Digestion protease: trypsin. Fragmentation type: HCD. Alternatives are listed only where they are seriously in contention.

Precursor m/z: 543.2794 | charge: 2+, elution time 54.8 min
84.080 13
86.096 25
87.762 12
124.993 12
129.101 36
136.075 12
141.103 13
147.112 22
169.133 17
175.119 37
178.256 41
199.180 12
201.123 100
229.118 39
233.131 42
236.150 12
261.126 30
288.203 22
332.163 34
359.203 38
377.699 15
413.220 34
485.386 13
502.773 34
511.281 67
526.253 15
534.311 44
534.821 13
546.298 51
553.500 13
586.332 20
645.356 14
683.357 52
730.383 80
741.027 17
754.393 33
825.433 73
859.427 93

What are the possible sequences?
* M(+15.99)IAAHGNSLR (0.99)

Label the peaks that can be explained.
mz,ion
175.12,y1
288.20,y2
546.30,y5
683.36,y6
754.39,y7
377.70,y7(2+)
825.43,y8
413.22,y8(2+)
261.13,b2
332.16,b3
233.13,a2
511.28,precursor-CH4SO(2+)
86.10,imm L/I

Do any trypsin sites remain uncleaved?
None.